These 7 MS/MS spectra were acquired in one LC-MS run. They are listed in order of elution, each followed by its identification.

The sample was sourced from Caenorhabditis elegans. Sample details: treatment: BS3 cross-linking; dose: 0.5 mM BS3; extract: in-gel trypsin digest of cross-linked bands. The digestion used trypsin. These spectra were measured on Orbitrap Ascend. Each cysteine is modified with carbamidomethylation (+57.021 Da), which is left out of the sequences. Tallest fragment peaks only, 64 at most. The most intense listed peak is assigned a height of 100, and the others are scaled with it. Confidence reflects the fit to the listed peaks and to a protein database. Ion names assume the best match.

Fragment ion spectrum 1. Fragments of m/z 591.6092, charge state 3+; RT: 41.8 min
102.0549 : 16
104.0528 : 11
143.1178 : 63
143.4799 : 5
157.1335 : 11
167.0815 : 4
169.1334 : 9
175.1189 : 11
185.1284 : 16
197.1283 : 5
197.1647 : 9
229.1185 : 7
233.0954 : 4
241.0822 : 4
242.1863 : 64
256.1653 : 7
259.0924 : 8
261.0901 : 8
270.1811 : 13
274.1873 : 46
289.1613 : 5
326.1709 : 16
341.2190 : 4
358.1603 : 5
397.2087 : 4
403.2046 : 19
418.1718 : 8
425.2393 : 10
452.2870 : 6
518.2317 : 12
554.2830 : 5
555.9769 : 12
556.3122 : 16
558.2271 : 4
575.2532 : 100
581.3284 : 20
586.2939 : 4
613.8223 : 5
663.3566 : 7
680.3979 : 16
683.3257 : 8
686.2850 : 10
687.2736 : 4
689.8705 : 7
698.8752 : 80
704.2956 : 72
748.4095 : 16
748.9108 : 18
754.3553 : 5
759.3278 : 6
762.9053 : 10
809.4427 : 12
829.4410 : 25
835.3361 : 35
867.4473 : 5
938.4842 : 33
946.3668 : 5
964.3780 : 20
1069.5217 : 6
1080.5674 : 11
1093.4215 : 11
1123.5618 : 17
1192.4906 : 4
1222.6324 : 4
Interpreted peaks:
* 175.1189 = y(1) +R
* 289.1613 = y(2) +N
* 403.2046 = y(3) +N
* 518.2317 = y(4) +D
* 575.2532 = y(5) +G
* 704.2956 = y(6) +E
* 835.3361 = y(7) +M
* 418.1718 = y(7)++
* 964.3780 = y(8) +E
* 1093.4215 = y(9) +E
* 1192.4906 = y(10) +V
* 759.3278 = y(13)++ +PVE
* 185.1284 = b(2) +LA
* 256.1653 = b(3) +A
* 452.2870 = b(5) +PV
* 581.3284 = b(6) +E
* 680.3979 = b(7) +V
* 809.4427 = b(8) +E
* 938.4842 = b(9) +E
* 1069.5217 = b(10) +M
* 558.2271 = y(5)-NH3
* 686.2850 = y(6)-H2O
* 687.2736 = y(6)-NH3
* 946.3668 = y(8)-H2O
* 157.1335 = a(2)
* 169.1334 = internal PV-CO
* 197.1283 = internal PV
* 229.1185 = internal VE
* 233.0954 = internal EM-CO
* 241.0822 = internal EE-H2O
* 259.0924 = internal EE
* 261.0901 = internal EM
* 326.1709 = internal PVE
* 358.1603 = internal EVE
* 397.2087 = internal APVE
* 425.2393 = internal PVEV
* 554.2830 = internal PVEVE
* 683.3257 = internal PVEVEE
* 102.0549 = imm. E
* 104.0528 = imm. M
Rank 1: LAAPVEVEEMEGDNNR [0.99]
Bonds covered: 13 of 15
Source protein: Condensin complex subunit dpy-26 (dpy-26, G5EGE9)

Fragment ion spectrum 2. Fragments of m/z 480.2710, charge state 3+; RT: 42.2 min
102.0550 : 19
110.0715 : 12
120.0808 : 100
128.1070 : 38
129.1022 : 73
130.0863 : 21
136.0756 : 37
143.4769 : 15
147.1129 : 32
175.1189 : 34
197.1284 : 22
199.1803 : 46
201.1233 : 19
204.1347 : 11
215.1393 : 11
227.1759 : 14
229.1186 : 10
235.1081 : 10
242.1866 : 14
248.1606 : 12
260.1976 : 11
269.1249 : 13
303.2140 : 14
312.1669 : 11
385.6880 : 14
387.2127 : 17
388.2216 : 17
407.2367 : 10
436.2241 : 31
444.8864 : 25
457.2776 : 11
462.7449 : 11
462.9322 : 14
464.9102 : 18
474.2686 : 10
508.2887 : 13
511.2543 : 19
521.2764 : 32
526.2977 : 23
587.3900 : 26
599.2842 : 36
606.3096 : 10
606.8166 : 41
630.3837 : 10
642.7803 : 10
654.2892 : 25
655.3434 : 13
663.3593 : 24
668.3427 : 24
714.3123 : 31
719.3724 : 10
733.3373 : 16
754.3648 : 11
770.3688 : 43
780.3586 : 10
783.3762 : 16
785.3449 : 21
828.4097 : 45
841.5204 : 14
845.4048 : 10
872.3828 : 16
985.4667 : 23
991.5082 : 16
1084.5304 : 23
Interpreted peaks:
* 147.1129 = y(1) +K
* 248.1606 = y(2) +T
* 436.2241 = y(4) +GM
* 599.2842 = y(5) +Y
* 714.3123 = y(6) +D
* 785.3449 = y(7) +A
* 872.3828 = y(8) +S
* 985.4667 = y(9) +L
* 1084.5304 = y(10) +V
* 606.8166 = y(11)++ +K
* 663.3593 = y(12)++ +L
* 227.1759 = b(2) +IL
* 129.1022 = y(1)-H2O
* 130.0863 = y(1)-NH3
* 199.1803 = a(2)
* 474.2686 = prec-H2O+++
* 136.0756 = imm. Y
Rank 1: ILKVLSADYGMTK [0.99]
Bonds covered: 11 of 12
Source protein: Condensin complex subunit 1 (dpy-28, Q9U2M1)

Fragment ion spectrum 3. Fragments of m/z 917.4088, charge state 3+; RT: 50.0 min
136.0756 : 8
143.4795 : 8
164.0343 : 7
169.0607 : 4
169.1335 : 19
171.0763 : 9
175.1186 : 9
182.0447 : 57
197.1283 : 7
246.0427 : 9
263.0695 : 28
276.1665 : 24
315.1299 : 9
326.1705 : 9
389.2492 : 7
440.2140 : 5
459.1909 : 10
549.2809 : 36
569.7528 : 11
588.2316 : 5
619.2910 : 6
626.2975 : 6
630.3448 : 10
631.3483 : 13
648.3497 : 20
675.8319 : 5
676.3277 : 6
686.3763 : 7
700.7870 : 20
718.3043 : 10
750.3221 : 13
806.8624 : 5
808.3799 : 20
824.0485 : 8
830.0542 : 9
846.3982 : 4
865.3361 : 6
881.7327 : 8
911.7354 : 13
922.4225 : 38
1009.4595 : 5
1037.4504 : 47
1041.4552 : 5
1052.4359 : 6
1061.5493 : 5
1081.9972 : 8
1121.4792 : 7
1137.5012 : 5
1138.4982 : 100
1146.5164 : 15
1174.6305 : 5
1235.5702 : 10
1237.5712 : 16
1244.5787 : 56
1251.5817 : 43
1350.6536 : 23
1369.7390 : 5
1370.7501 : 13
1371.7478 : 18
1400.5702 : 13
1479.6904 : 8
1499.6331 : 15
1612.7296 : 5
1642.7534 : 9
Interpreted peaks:
* 175.1186 = y(1) +R
* 276.1665 = y(2) +T
* 389.2492 = y(3) +I
* 549.2809 = y(4) +C
* 648.3497 = y(5) +V
* 808.3799 = y(6) +C
* 922.4225 = y(7) +N
* 1037.4504 = y(8) +D
* 1138.4982 = y(9) +T
* 569.7528 = y(9)++
* 1251.5817 = y(10) +L
* 626.2975 = y(10)++
* 1350.6536 = y(11) +V
* 675.8319 = y(11)++
* 1479.6904 = y(12) +E
* 1642.7534 = y(13) +Y
* 1081.9972 = y(17)++
* 1146.5164 = y(18)++ +E
* 1244.5787 = y(20)++ +PV
* 830.0542 = y(20)+++
* 263.0695 = b(2) +DM[Oxidation]
* 459.1909 = b(4) +PV
* 588.2316 = b(5) +E
* 865.3361 = b(7) +NY
* 1400.5702 = b(11)
* 700.7870 = b(11)++
* 1499.6331 = b(12) +V
* 750.3221 = b(12)++
* 1612.7296 = b(13) +L
* 806.8624 = b(13)++
* 630.3448 = y(5)-H2O
* 1121.4792 = y(9)-NH3
* 1137.5012 = y(18)-H2O++
* 1235.5702 = y(20)-H2O++
* 911.7354 = prec-NH3+++
* 169.1335 = internal PV-CO
* 197.1283 = internal PV
* 326.1705 = internal PVE
* 440.2140 = internal PVEN
* 718.3043 = internal PVENYD
* 136.0756 = imm. Y
* 676.3277 = y(11)++ isotope
Rank 1: DM[Oxidation]PVENYDKYEVLTDNCVCITR [0.99]
Bonds covered: 17 of 21
Source protein: Chromosome condensation protein dpy-27 (dpy-27, P48996)

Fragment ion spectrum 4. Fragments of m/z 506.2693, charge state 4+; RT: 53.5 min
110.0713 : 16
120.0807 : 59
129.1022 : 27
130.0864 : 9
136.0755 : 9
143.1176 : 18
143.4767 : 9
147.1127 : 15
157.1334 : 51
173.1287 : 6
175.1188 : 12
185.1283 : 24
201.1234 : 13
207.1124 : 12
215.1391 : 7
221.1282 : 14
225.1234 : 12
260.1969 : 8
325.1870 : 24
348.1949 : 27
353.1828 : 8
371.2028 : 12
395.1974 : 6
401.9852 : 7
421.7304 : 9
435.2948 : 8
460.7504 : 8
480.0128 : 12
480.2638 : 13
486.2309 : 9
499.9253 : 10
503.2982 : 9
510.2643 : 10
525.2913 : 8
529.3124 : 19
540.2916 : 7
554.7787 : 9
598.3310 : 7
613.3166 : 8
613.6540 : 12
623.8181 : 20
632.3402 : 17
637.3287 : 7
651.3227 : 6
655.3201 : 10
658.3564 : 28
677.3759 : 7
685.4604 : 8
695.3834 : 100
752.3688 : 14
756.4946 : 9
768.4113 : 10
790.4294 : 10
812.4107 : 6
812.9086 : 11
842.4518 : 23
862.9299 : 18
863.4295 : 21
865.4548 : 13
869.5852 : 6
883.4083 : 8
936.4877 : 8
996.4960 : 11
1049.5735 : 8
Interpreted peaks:
* 147.1127 = y(1) +K
* 371.2028 = y(3) +HS
* 598.3310 = y(5) +NI
* 695.3834 = y(6) +P
* 348.1949 = y(6)++
* 842.4518 = y(7) +F
* 421.7304 = y(7)++
* 812.4107 = y(14)++
* 862.9299 = y(15)++ +T
* 613.3166 = y(16)+++ +L
* 185.1283 = b(2) +LA
* 1049.5735 = b(10)
* 525.2913 = b(10)++
* 129.1022 = y(1)-H2O
* 130.0864 = y(1)-NH3
* 677.3759 = y(6)-H2O
* 157.1334 = a(2)
* 215.1391 = internal LT
* 325.1870 = internal PNI
* 110.0713 = imm. H
* 120.0807 = imm. F
* 613.6540 = y(16)+++ isotope
* 812.9086 = y(14)++ isotope
* 863.4295 = y(15)++ isotope
Rank 1: LALTASHINQMFPNIHSK [0.99]
Bonds covered: 9 of 17
Source protein: Condensin complex subunit dpy-26 (dpy-26, G5EGE9)

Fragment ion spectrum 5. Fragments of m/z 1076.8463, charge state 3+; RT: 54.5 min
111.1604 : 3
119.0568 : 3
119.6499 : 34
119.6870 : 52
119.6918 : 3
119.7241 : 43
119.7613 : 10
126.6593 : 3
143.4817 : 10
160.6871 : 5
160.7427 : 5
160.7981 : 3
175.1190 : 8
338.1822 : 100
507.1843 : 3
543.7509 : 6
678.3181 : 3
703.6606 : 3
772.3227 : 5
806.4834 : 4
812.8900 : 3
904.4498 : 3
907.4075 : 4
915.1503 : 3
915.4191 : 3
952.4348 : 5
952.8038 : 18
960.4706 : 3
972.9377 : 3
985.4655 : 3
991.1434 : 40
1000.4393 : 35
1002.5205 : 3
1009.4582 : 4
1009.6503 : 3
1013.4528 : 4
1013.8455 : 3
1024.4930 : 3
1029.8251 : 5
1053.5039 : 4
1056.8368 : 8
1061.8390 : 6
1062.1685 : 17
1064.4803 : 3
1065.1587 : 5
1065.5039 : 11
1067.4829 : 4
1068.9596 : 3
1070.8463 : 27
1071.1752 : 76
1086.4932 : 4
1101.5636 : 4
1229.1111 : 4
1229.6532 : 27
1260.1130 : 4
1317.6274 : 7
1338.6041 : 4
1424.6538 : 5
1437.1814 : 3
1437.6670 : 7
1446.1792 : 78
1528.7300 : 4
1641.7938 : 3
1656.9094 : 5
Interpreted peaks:
* 175.1190 = y(1) +R
* 338.1822 = y(2) +Y
* 1101.5636 = y(9)
* 1229.6532 = y(10) +K
* 1229.1111 = y(22)++
* 991.1434 = y(26)+++
* 772.3227 = b(7)
* 1086.4932 = b(10) +TGR
* 543.7509 = b(10)++
* 678.3181 = b(13)++ +PAT
* 907.4075 = b(17)++
* 1000.4393 = b(19)++ +AD
* 1446.1792 = b(27)++
* 1338.6041 = b(13)-NH3
* 1437.1814 = b(27)-H2O++
* 1437.6670 = b(27)-NH3++
* 1070.8463 = prec-H2O+++
* 1071.1752 = prec-NH3+++
Rank 1: AADDRNETGRPATPTMEADKTLTSVFDYR [0.90]
Bonds covered: 9 of 28
Source protein: Condensin complex subunit dpy-26 (dpy-26, G5EGE9)

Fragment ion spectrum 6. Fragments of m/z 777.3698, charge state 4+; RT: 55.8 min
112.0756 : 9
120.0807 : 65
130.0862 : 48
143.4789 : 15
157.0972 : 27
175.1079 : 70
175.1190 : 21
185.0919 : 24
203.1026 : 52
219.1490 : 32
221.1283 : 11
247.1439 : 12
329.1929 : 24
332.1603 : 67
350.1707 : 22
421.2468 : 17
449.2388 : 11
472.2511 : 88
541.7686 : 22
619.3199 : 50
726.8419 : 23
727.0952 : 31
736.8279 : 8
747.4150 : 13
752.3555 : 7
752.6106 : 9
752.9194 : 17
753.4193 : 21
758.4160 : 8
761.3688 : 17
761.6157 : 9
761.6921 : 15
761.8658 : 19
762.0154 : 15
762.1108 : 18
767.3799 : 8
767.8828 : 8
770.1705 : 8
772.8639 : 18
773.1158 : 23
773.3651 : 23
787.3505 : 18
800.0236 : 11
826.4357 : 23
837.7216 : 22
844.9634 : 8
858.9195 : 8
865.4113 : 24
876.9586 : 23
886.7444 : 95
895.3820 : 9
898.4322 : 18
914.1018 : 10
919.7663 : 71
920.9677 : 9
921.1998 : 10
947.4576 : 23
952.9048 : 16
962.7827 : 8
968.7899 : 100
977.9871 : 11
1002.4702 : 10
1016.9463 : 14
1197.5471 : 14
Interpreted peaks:
* 175.1190 = y(1) +R
* 472.2511 = y(4) +PAE
* 619.3199 = y(5) +F
* 747.4150 = y(6) +K
* 541.7686 = y(9)++ +STM[Oxidation]
* 1197.5471 = y(10) +D
* 736.8279 = y(13)++ +SGM
* 787.3505 = y(14)++ +T
* 895.3820 = y(16)++ +TD
* 952.9048 = y(17)++ +D
* 1016.9463 = y(18)++ +K
* 800.0236 = y(21)+++ +DHL
* 837.7216 = y(22)+++ +L
* 886.7444 = y(23)+++ +F
* 919.7663 = y(24)+++ +V
* 968.7899 = y(25)+++ +F
* 726.8419 = y(25)++++
* 1002.4702 = y(26)+++ +T
* 203.1026 = b(2) +TT
* 350.1707 = b(3) +F
* 449.2388 = b(4) +V
* 767.3799 = b(13)++
* 185.0919 = b(2)-H2O
* 332.1603 = b(3)-H2O
* 175.1079 = a(2)
* 421.2468 = a(4)
* 761.3688 = prec-CH4SO++++
* 772.8639 = prec-H2O++++
* 773.1158 = prec-NH3++++
* 219.1490 = internal FV-CO
* 247.1439 = internal FV
* 120.0807 = imm. F
* 727.0952 = y(25)++++ isotope
* 761.6157 = prec-CH4SO++++ isotope
* 761.8658 = prec-CH4SO++++ 2nd isotope
* 762.1108 = prec-CH4SO++++ 3rd isotope
* 767.8828 = b(13)++ isotope
* 773.3651 = prec-NH3++++ isotope
Rank 1: TTFVFLDHLKDTDTSGMDSTM[Oxidation]KFPAER [0.98]
Bonds covered: 17 of 26
Source protein: Chromosome condensation protein dpy-27 (dpy-27, P48996)

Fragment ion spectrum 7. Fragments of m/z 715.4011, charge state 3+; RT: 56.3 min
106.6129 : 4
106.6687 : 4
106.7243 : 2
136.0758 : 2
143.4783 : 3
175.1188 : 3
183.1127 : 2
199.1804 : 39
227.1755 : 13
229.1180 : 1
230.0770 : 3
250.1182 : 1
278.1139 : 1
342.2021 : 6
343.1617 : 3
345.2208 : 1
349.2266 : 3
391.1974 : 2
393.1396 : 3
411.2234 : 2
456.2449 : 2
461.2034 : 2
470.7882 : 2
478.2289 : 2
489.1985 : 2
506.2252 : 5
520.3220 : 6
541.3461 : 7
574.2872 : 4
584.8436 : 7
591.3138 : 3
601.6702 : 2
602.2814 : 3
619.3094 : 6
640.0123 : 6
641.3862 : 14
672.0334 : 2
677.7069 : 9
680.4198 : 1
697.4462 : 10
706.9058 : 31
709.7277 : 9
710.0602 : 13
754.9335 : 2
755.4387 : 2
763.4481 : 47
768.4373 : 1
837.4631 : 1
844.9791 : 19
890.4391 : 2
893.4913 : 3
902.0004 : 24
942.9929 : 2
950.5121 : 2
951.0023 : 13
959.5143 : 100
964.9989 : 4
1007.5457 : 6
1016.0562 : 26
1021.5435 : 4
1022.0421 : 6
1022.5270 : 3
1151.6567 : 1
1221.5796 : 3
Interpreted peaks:
* 175.1188 = y(1) +R
* 345.2208 = y(3) +IG
* 541.3461 = y(5) +PV
* 697.4462 = y(6) +R
* 349.2266 = y(6)++
* 470.7882 = y(8)++ +KD
* 520.3220 = y(9)++ +V
* 584.8436 = y(10)++ +E
* 641.3862 = y(11)++ +L
* 706.9058 = y(12)++ +M
* 763.4481 = y(13)++ +L
* 844.9791 = y(14)++ +Y
* 902.0004 = y(15)++ +N
* 601.6702 = y(15)+++
* 959.5143 = y(16)++ +D
* 640.0123 = y(16)+++
* 1016.0562 = y(17)++ +L
* 677.7069 = y(17)+++
* 227.1755 = b(2) +IL
* 342.2021 = b(3) +D
* 456.2449 = b(4) +N
* 619.3094 = b(5) +Y
* 680.4198 = y(6)-NH3
* 1151.6567 = y(10)-NH3
* 754.9335 = y(13)-NH3++
* 893.4913 = y(15)-NH3++
* 950.5121 = y(16)-H2O++
* 951.0023 = y(16)-NH3++
* 1007.5457 = y(17)-NH3++
* 602.2814 = b(5)-NH3
* 199.1804 = a(2)
* 591.3138 = a(5)
* 709.7277 = prec-NH3+++
* 229.1180 = internal LD
* 230.0770 = internal DN
* 250.1182 = internal NY-CO
* 278.1139 = internal NY
* 343.1617 = internal LDN
* 391.1974 = internal NYL
* 393.1396 = internal DNY
* 506.2252 = internal LDNY
* 136.0758 = imm. Y
* 710.0602 = prec-NH3+++ isotope
* 755.4387 = y(13)-NH3++ isotope
Rank 1: ILDNYLMLEVKDRPVIGR [0.99]
Bonds covered: 14 of 17
Source protein: Condensin complex subunit dpy-26 (dpy-26, G5EGE9)